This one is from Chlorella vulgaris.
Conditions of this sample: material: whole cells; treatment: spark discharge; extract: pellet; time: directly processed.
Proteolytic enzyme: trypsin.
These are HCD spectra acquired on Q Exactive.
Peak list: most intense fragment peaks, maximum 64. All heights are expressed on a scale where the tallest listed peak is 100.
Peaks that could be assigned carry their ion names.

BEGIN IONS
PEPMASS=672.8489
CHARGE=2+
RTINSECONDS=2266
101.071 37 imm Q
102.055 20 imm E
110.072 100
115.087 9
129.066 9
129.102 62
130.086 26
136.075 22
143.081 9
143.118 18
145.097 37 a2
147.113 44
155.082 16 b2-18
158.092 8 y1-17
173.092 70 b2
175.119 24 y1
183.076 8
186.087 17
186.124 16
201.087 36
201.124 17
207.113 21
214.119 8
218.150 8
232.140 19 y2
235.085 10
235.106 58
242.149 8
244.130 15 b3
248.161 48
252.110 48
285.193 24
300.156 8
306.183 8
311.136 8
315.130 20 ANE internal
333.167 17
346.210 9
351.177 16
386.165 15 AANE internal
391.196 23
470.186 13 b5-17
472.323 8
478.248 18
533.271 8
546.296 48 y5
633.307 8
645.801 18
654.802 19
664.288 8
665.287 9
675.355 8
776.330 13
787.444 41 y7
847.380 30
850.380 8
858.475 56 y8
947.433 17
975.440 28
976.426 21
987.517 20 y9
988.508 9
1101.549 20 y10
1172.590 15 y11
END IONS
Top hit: TAANEALQTNVGR - 0.99
Mods: none
Formula: C54H93N19O21
Calculated mass: 1343.6793 Da
Mass error: +2.9 ppm
Backbone bonds with an ion: 8 of 12
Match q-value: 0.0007
Precursor neutral mass: 1343.683 Da
Residues whose order the peaks leave open: T1-A2, L7-Q8, T9-V11